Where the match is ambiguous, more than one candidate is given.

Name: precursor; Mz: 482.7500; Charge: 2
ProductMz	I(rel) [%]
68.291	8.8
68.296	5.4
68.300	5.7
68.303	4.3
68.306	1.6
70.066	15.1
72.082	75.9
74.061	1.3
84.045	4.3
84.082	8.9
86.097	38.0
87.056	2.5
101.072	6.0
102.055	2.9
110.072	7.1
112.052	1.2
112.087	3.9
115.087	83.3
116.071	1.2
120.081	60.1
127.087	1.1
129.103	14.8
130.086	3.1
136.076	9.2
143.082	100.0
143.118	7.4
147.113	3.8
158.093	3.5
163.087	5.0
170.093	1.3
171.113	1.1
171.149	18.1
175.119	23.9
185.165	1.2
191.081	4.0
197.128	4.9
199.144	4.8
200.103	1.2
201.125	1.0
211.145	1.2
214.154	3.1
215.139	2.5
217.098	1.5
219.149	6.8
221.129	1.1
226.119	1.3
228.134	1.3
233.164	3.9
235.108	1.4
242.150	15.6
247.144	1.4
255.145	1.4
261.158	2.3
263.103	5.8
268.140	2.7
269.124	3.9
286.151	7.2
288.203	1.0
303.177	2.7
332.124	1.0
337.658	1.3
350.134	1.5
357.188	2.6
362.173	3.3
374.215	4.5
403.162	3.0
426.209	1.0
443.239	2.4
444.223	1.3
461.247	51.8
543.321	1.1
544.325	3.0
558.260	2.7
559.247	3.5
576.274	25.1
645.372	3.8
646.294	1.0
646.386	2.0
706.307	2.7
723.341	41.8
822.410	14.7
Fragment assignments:
y1 +R 175.119
y2 +Q 303.177
y3 +A 374.215
y4 +S 461.247
y5 +D 576.274
y6 +F 723.341
y6^2 362.173
y7 +V 822.410
b1 +(carb)-V 143.082
b2 +V 242.150
y1-NH3 158.093
y2-NH3 286.151
y3-NH3 357.188
y4-H2O 443.239
y4-NH3 444.223
y5-H2O 558.260
y5-NH3 559.247
a1 115.087
a2 214.154
int(AQ) 200.103
int(VF-CO) 219.149
int(FD-CO) 235.108
int(VF) 247.144
int(FD) 263.103
int(FDS-H2O) 332.124
int(FDS) 350.134
immonium V 72.082
immonium Q-NH3 84.045
immonium Q 101.072
immonium R-NH3 112.087
immonium F 120.081
Peptide: (carb)-VVFDSAQR, 0.90
Modifications: carbamylation on the N-terminus
Theoretical neutral mass: 963.4774 Da
Mass error: +8.3 ppm
Protein match: Acylamino-acid-releasing enzyme (APEH, P13798)
Observed mass: 963.485 Da

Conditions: The sample derives from Homo sapiens. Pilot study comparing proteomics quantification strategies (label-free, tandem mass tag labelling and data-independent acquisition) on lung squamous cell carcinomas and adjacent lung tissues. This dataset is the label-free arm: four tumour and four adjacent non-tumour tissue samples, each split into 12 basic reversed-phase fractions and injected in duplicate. The sample: material: lung tissue; clinical group: lung squamous cell carcinoma tumor; method: label-free LC-MS/MS, Q Exactive, basic reversed-phase fractionation; fraction: bRPLC fraction 06. Proteins were digested with trypsin. The peptide ions were fragmented by HCD.